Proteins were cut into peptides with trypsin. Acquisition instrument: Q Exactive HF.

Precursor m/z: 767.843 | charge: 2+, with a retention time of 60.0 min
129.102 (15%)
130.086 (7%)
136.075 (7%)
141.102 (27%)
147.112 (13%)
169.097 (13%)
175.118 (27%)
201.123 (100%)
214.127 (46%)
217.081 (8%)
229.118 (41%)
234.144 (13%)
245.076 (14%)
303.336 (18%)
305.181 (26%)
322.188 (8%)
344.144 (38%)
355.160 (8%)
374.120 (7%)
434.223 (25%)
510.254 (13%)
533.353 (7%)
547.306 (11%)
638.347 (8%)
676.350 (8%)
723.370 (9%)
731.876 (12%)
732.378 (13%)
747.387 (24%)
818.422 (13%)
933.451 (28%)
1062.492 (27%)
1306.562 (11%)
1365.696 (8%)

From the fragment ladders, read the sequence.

The neutral mass of the precursor (m/z 767.843, 2+) is 1533.671 Da.

y ions in order from the C-terminus, measured from water plus a proton (19.018):
y1 147.112: +128.094 = K
y2 234.144: +87.032 = S
y3 305.181: +71.037 = A
y4 434.223: +129.042 = E
y5 547.306: +113.083 = L/I
y6 676.350: +129.044 = E
y7 747.387: +71.037 = A
y8 818.422: +71.035 = A
y9 933.451: +115.029 = D
y10 1062.492: +129.041 = E
y12 1306.562: +244.070 = a gap that may be D + E, or M(+15.99) + P (this step gives no order)
Intact peptide (MH+) less the final y ion: 228.12 = a gap that may be D + L/I, or E + V (this step gives no order)

Beginning at a proton (1.007), read the b ions from the N-terminus:
b2 229.118: +228.111 = a gap that may be D + L/I, or E + V, or M + P (this step gives no order)
b3 344.144: +115.026 = D

Across the two ladders, b 344.144 to the complement of y 1062.492: 129.05 = E

Combined: [228.111]DEEDAAELEASK. These steps give only the mass of each gap. Any L could be I.

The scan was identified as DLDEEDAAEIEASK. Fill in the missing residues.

- DL: calculated 228.111, observed 228.111
Peptide mass: 1533.668 Da (calculated).

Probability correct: 99%
Fragment matches: 201.123 = a(2) | 229.118 = b(2) | 344.144 = b(3) | 933.451 = y(9) | 1062.492 = y(10) | 305.181 = y(3) | 434.223 = y(4) | 747.387 = y(7) | 129.102 = y(1)-H2O | 245.076 = int. DE | 818.422 = y(8) | 234.144 = y(2) | 147.112 = y(1) | 547.306 = y(5) | 1306.562 = y(12) | 217.081 = int. DE-CO | 676.350 = y(6) | 374.120 = int. DEE | 130.086 = y(1)-NH3